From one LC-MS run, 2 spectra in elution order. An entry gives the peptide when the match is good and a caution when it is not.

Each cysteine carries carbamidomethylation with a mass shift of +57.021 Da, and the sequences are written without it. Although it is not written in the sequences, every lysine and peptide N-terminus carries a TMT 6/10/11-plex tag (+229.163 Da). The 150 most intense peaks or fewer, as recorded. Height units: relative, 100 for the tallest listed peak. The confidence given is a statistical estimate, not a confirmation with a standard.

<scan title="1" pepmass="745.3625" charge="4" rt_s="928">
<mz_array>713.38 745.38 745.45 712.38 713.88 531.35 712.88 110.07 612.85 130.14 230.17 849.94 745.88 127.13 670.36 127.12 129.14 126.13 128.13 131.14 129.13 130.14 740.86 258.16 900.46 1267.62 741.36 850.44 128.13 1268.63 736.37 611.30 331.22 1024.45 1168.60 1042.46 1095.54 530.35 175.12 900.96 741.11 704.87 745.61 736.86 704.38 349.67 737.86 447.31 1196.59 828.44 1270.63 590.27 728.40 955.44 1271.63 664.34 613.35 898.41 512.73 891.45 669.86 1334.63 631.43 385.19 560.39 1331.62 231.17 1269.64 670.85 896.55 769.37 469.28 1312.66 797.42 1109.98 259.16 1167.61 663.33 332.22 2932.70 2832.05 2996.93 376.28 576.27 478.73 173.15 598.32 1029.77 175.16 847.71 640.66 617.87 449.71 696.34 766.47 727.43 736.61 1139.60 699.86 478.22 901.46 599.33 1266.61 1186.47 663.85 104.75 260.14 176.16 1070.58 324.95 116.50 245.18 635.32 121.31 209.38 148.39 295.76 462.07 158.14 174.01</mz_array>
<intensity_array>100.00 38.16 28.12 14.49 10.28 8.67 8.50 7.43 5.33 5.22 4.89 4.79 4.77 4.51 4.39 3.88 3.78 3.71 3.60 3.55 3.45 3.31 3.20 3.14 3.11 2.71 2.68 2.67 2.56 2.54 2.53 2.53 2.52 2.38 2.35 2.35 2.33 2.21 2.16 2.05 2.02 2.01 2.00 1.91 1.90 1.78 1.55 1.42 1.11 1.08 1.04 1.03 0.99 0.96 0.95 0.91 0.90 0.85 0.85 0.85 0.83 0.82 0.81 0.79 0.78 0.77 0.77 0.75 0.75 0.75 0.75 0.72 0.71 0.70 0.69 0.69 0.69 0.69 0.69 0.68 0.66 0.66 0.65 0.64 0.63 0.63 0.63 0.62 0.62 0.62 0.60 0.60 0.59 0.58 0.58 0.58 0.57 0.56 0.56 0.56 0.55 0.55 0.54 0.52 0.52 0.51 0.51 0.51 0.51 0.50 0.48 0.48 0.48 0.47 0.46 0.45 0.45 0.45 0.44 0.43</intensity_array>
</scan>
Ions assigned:
mz,ion
110.07,Imm-H
126.13,reporter ion
127.12,reporter ion
127.13,reporter ion
128.13,reporter ion
128.13,reporter ion
129.13,reporter ion
129.14,reporter ion
130.14,reporter ion
130.14,reporter ion
131.14,reporter ion
230.17,whole tag
231.17,whole tag iso1
331.22,a1
332.22,a1 iso1
349.67,b4^2
376.28,y1
385.19,b5^2
447.31,y2
449.71,b6^2
478.22,b7^2
512.73,b8-18^2
560.39,y3
590.27,b9^2
611.30,b3
612.85,y9^2
613.35,y9^2 iso1
631.43,y4
740.86,precursor-18^4
741.11,precursor-17^4
741.36,precursor-17^4 iso1
769.37,b5
797.42,y13-18^2
849.94,y14^2
850.44,y14^2 iso1
891.45,y15-18^2
896.55,y6
898.41,b6
900.46,y15^2
900.96,y15^2 iso1
901.46,y15^2 iso2
955.44,b7
1024.45,b8-18
1042.46,b8
Interpretation: EHDSAEGSHTSGQSN(+0.98)GRDHQALAK
Match confidence: weak, 40%
Neutral mass: 2977.421 Da

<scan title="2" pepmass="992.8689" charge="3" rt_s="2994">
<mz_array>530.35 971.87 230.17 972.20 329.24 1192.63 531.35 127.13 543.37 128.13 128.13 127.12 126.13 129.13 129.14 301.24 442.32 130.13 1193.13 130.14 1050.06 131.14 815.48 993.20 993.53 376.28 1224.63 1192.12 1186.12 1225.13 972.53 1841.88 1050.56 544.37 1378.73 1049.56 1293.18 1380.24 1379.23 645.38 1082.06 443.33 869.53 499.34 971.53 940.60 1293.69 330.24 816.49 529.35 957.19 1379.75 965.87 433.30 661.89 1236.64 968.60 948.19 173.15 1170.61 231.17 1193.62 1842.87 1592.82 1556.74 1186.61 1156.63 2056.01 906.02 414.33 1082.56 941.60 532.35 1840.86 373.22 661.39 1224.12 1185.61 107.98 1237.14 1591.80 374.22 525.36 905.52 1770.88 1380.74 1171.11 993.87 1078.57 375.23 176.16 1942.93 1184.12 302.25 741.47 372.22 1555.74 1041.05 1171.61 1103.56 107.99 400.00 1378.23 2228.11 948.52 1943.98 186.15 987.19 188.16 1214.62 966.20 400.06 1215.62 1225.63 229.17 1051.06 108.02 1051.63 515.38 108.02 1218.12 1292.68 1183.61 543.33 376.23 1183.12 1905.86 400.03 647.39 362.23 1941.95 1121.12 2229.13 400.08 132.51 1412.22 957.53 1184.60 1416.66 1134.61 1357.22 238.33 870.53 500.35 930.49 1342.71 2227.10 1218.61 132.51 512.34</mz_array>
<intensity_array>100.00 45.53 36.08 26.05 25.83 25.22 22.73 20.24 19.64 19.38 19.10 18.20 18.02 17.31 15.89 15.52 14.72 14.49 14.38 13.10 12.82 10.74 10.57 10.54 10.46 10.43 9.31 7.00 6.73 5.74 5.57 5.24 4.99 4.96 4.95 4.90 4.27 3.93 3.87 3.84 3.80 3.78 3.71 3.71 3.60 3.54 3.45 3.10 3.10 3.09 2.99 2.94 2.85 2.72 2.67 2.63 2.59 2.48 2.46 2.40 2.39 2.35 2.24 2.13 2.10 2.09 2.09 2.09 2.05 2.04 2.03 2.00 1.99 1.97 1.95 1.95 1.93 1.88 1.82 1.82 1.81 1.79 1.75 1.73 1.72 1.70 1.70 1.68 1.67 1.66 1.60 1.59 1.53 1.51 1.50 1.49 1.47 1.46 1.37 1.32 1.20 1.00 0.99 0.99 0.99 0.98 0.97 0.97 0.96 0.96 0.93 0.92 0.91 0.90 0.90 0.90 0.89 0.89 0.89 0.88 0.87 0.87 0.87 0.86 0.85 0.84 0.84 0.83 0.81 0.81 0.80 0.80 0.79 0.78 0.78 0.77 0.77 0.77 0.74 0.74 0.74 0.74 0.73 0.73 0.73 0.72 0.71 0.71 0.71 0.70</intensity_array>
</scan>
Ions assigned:
mz,ion
126.13,reporter ion
127.12,reporter ion
127.13,reporter ion
128.13,reporter ion
128.13,reporter ion
129.13,reporter ion
129.14,reporter ion
130.13,reporter ion
130.14,reporter ion
131.14,reporter ion
230.17,whole tag
231.17,whole tag iso1
301.24,a1
302.25,a1 iso1
329.24,b1
330.24,b1 iso1
376.28,y1
414.33,a2
433.30,y2
442.32,b2
443.33,b2 iso1
512.34,y3-18
515.38,a3
525.36,b3-18
530.35,y3
531.35,y3 iso1
532.35,y3 iso2
543.37,b3
544.37,b3 iso1
645.38,y4
741.47,b5
815.48,y6
816.49,y6 iso1
869.53,b6
870.53,b6 iso1
940.60,a7
941.60,a7 iso1
968.60,b7
971.53,precursor-64^3
987.19,precursor-17^3
1051.63,b8-64
1103.56,y8-17
1224.12,b20^2
Interpretation: VLTPTQVM(+15.99)NRPSSISW(+3.99)DGLDPGK
Match confidence: moderate, 75%
Neutral mass: 2975.585 Da

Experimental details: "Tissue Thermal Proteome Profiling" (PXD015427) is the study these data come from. The sample was taken from Rattus norvegicus. The digesting enzyme was trypsin. Spectra were recorded on Q Exactive using HCD fragmentation.